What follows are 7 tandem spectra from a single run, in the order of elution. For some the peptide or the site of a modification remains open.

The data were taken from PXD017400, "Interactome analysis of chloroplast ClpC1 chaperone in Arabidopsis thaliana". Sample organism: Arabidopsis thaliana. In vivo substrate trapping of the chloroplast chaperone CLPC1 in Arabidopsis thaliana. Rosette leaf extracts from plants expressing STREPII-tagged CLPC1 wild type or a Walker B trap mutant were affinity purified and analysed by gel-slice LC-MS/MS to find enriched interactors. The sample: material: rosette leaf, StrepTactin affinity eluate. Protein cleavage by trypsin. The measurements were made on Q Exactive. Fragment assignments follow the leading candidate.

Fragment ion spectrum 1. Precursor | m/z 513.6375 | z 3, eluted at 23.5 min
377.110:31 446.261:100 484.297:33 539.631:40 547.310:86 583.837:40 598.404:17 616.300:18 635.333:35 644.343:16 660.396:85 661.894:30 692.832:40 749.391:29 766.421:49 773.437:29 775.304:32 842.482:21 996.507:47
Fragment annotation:
446.26,y4
484.30,b4
547.31,y5
660.40,y6
749.39,b7-NH3
766.42,b7
Peptide matches:
1) NQKLPANILTPTTK: high, 90%

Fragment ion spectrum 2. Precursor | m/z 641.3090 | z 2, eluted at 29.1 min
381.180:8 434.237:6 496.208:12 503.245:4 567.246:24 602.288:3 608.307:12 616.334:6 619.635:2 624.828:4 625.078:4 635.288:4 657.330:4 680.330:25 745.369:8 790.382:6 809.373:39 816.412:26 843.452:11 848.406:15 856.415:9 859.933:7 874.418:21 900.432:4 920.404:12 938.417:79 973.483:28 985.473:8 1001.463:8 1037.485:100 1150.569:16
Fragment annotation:
381.18,y3
496.21,y4
503.25,y5-CH4SO
567.25,y5
602.29,b5
616.33,y6-CH4SO
680.33,y6
809.37,y7
874.42,y8-CH4SO
920.40,y8-H2O
938.42,y8
973.48,y9-CH4SO
1037.49,y9
1150.57,y10
Peptide matches:
1) MLVEELADM[Oxidation]SK: very high, 99%

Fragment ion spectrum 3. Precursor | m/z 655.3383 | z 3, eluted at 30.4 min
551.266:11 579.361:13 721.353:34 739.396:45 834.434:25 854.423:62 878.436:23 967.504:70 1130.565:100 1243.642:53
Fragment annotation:
579.36,y4
721.35,b7
739.40,y5
834.43,b8
854.42,y6
967.50,y7
1130.57,y8
1243.64,y9
Peptide matches:
1) AKGYSDVLYLDC[Carbamidomethyl]IYKR: high, 90%

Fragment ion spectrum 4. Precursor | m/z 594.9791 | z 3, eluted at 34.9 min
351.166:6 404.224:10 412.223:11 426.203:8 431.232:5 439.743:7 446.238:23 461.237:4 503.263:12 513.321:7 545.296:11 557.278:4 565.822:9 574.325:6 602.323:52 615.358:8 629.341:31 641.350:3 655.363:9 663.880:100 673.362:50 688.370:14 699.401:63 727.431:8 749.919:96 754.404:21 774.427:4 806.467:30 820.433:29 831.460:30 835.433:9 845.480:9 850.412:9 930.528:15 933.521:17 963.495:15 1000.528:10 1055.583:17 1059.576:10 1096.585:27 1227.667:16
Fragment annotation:
412.22,internal-PEGK
446.24,y4
545.30,y5
602.32,y6
641.35,y12²⁺
655.36,y7-H2O
673.36,y7
688.37,internal-PEGKYL
754.40,y14²⁺
820.43,y8
850.41,b8
933.52,y9
963.50,b9
1096.59,y10
Peptide matches:
1) AGFPEGKYLFAGVVDGR: very high, 99%

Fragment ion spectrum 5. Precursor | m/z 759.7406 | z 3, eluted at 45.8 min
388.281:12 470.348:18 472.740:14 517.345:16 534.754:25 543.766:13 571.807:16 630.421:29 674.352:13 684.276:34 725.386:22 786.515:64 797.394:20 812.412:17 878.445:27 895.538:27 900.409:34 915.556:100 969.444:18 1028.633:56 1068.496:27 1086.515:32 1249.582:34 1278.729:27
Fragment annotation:
534.75,b10-H2O²⁺
543.77,b10²⁺
630.42,y5
786.52,y7
900.41,b8
915.56,y8
1028.63,y9
1068.50,b10-H2O
1086.52,b10
1249.58,b11
1278.73,y11
Peptide matches:
1) [Gln->pyro-Glu]-QYPEKEAAVSYLEGVIEKLK: high, 90%

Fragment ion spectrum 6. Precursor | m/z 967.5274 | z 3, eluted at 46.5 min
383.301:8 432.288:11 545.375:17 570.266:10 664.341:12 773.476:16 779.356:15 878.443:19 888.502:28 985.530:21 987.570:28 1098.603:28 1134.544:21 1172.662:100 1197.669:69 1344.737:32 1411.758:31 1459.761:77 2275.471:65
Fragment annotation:
773.48,y7
888.50,y8
987.57,y9
1098.60,b10
1172.66,y12
1197.67,b11
1344.74,b12
Peptide matches:
1) LSEGVEKLELVFQQQGGAVDDLLTIAK: high, 90%

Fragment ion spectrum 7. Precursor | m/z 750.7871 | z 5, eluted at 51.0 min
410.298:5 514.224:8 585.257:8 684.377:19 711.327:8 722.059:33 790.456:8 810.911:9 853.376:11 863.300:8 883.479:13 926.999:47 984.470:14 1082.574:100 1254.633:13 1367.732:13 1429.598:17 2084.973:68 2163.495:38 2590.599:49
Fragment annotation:
585.26,internal-PDVSDA
684.38,y12²⁺
722.06,y20³⁺
790.46,y14²⁺
853.38,b9-H2O
883.48,y16²⁺
927.00,y17²⁺
984.47,b10
1082.57,y20²⁺
1254.63,y11
1367.73,y12
Peptide matches:
1) ASENGPDLSIFVGDLAPDVSDAVLLETFAGRYPSVK: low, 60%